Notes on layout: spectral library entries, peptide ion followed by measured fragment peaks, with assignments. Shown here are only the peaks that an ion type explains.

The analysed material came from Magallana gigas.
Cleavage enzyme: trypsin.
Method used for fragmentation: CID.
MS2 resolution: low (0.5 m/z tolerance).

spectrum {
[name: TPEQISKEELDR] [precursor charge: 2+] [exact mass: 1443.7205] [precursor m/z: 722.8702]
310.2  12 b3-H2O
403.4  9 y3
456.2  9 b4
532.4  14 y4
550.8  29 y9-H2O++ or y9-NH3++
559.6  36 y9++
569.3  11 b5
615.1  39 y10-H2O++
624.1  40 y10++
644.5  7 y5-NH3
661.5  20 y5
672.7  42 y11++
714.2  100 p-H2O++
789.4  13 y6
876.5  65 y7
877.5  20 y7 13C
895.6  8 b8-H2O
989.6  32 y8
990.6  12 y8 13C
1042.5  10 b9
1117.6  21 y9
1118.6  8 y9 13C
1242.6  8 a11
1246.6  8 y10
1270.6  20 b11
1271.6  13 b11 13C
}
Estimated probability: 0.99

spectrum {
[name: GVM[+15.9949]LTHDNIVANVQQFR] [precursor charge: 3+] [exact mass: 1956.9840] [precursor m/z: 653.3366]
322.2  14 y2
450.3  26 y3
499.4  19 b9++
548.9  45 b10++
561.4  13 y4-NH3
578.4  63 y4
584.3  25 b11++
641.4  49 b12++
677.2  19 y5
690.9  100 b13++
755.0  18 b14++
791.5  32 y6
819.0  43 b15++
845.5  16 y7-NH3
862.5  44 y7
892.4  28 b16++ or y15-H2O++
997.4  35 b9
1096.5  12 b10
}
Estimated probability: 0.99

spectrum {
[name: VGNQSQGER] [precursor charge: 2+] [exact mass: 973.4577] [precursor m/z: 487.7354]
175.3  20 y1
271.2  7 b3
361.3  20 y3
382.3  5 b4-NH3
399.3  9 b4
409.9  26 y7++
429.5  4 y8-H2O++
438.4  11 y8++
479.1  100 p-H2O++
576.4  40 y5
577.4  10 y5 13C
597.3  4 b6-NH3
704.4  11 y6
818.5  5 y7
875.5  8 y8
}
Estimated probability: 0.99

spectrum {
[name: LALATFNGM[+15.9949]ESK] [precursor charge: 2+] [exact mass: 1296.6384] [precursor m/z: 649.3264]
452.3  8 b5-H2O
548.6  40 y10-H2O++
550.0  8 y5-NH3
557.3  32 y10++
567.4  15 y5
617.3  17 b6
640.2  100 p-H2O++
681.4  18 y6
828.4  27 y7
929.5  57 y8
930.6  13 y8 13C
1000.4  28 y9
1001.6  10 y9 13C
}
Estimated probability: 0.99